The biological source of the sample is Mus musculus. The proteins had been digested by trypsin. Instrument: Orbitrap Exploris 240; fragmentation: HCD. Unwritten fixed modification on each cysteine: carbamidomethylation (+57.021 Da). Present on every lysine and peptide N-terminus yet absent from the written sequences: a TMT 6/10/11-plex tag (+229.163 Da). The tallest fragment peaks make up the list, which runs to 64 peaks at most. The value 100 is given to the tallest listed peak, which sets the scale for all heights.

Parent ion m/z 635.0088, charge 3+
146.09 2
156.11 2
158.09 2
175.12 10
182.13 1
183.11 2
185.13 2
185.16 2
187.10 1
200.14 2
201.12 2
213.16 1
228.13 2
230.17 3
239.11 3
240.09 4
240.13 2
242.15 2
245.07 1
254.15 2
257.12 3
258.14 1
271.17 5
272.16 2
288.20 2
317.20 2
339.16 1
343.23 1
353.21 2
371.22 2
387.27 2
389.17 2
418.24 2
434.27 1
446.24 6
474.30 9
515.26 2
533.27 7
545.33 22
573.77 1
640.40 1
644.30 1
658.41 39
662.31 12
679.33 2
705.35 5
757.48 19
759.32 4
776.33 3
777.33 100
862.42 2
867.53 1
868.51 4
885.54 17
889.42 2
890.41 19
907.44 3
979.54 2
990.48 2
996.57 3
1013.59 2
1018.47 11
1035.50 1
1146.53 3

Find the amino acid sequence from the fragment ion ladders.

The neutral mass is 1902.005 Da for the 3+ precursor at m/z 635.0088.

y series | from C-terminus | start H2O + H+ (19.018):
y1 175.12: +156.10 = R
y2 288.20: +113.08 = L/I
y3 387.27: +99.07 = V
y4 474.30: +87.03 = S
y5 545.33: +71.03 = A
y6 658.41: +113.08 = L/I
y7 757.48: +99.07 = V
y8 885.54: +128.06 = Q
y9 1013.59: +128.05 = Q
Gap from the last y ion to MH+: 889.42 = a gap of unknown composition

b series, read from the N-terminus, starting from a proton (1.007):
b1 317.20: +316.19 = S with the terminal +229.16
b2 446.24: +129.04 = E
b3 533.27: +87.03 = S
b4 662.31: +129.04 = E
b5 777.33: +115.02 = D
b6 890.41: +113.08 = L/I
b7 1018.47: +128.06 = Q
b8 1146.53: +128.06 = Q

The sequence assigned to this spectrum is SESEDLQQVIASVLR, and its computed mass is 1902.026 Da. Caveat: nothing in these steps tells L from I.

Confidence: 0.99
Ion assignments: {"b5": 777.33, "y6": 658.41, "y5": 545.33, "y7": 757.48, "b6": 890.41, "y8": 885.54, "b4": 662.31, "b7": 1018.47, "y1": 175.12, "y4": 474.30, "b3": 533.27, "b2": 446.24, "y2-NH3": 271.17, "b5-H2O": 759.32, "y8-NH3": 868.51, "cleaved tag": 230.17, "b8": 1146.53, "int(QQ)": 257.12, "y9-NH3": 996.57, "a6": 862.42, "a7": 990.48, "int(LQ)": 242.15, "int(VI-CO)": 185.16, "int(VIAS)": 371.22, "y9": 1013.59, "int(IAS)": 272.16, "int(IA)": 185.13, "b3-H2O": 515.26, "int(QV)": 228.13, "int(QV-CO)": 200.14, "int(IAS-H2O)": 254.15, "int(ASV-H2O)": 240.13, "y3": 387.27, "y1-NH3": 158.09, "b1": 317.20, "y2": 288.20, "a2": 418.24, "int(ASV)": 258.14, "int(ED)": 245.07, "b4-H2O": 644.30, "int(VI)": 213.16, "y8-H2O": 867.53, "y8-H2O^2+": 434.27, "y6-H2O": 640.40, "int(SV)": 187.10}